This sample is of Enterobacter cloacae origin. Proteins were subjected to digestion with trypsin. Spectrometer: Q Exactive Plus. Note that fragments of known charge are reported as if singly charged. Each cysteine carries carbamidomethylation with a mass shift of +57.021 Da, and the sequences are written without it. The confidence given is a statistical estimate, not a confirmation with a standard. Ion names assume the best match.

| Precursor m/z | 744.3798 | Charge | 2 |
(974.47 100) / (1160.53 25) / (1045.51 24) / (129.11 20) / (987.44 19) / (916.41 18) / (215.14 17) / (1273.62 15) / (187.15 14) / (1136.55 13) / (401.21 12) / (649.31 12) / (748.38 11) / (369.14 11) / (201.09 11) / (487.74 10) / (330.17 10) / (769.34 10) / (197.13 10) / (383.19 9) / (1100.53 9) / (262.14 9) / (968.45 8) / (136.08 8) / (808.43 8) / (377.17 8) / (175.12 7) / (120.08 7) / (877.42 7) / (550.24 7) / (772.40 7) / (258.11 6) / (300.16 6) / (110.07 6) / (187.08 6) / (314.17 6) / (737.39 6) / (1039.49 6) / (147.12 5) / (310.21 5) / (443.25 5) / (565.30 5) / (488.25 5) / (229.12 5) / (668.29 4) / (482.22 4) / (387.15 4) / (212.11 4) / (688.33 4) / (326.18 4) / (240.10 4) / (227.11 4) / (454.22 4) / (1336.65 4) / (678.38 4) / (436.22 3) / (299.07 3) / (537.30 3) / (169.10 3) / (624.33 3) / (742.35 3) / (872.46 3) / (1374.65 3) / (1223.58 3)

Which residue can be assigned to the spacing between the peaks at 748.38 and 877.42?
Here the gap is 129.04, a match for glutamate (E) with its residue mass of 129.04.

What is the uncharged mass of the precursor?
It comes to 1486.745 Da, via (m/z − 1.00728) × 2.

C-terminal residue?
R, arginine.

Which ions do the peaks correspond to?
[(550.24, "y4"), (649.31, "y5"), (748.38, "y6"), (877.42, "y7"), (974.47, "y8"), (487.74, "y8^2"), (1045.51, "y9"), (1160.53, "y10"), (1273.62, "y11"), (443.25, "b4"), (310.21, "b3-H2O"), (300.16, "internal LDA"), (330.17, "internal TLD"), (401.21, "internal TLDA")]

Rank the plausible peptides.
#1 ITLDAPEVVCTNR, secure

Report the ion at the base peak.
m/z 974.47 = y8; the last 8 residues (PEVVCTNR), charge 1+.